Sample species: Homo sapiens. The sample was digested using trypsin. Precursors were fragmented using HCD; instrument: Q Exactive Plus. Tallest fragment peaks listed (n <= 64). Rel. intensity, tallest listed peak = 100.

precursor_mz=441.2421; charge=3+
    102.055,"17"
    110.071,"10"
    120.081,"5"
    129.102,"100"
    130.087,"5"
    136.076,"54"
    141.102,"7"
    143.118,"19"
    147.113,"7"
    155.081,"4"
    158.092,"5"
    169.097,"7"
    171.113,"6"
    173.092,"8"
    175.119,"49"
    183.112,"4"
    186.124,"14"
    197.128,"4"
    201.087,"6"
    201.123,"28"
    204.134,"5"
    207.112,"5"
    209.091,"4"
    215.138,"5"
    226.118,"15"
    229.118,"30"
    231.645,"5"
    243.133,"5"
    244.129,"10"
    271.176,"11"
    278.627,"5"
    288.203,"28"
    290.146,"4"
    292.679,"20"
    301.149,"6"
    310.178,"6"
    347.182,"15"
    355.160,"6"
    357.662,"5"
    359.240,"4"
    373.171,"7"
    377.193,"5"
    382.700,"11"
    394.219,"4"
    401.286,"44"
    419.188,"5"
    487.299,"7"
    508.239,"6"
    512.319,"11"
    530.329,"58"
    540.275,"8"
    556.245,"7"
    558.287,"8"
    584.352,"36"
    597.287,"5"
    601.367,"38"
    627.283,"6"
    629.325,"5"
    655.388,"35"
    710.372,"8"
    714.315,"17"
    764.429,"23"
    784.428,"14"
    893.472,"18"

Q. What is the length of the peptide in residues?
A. Residues: 11.

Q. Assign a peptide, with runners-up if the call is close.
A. GKDKEYAEIIR (99%)

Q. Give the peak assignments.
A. {"y1+ +R": 175.119, "y2+ +I": 288.203, "y3+ +I": 401.286, "y4+ +E": 530.329, "y5+ +A": 601.367, "y6+ +Y": 764.429, "y7+ +E": 893.472, "b2+ +GK": 186.124, "b3+ +D": 301.149, "b5+ +KE": 558.287, "y1-NH3+": 158.092, "y2-NH3+": 271.176, "y4-H2O+": 512.319, "b2-NH3+": 169.097, "b5-H2O+": 540.275, "int. AE-CO": 173.092, "int. AE": 201.087, "int. EI-CO": 215.138, "int. EI": 243.133, "int. KD": 244.129, "int. DKE-H2O": 355.160, "int. DKE": 373.171, "E immonium": 102.055, "Y immonium": 136.076}

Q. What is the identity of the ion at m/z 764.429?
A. That peak, m/z 764.429, is y6+: the last 6 residues (YAEIIR), charge 1+.

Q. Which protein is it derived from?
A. Ubiquitin-conjugating enzyme E2 R2 (UBE2R2, Q712K3), residues 156 to 166.

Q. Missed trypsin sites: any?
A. 2, after K2 and K4.

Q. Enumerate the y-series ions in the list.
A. y1, y2, y3, y4, y5, y6 and y7.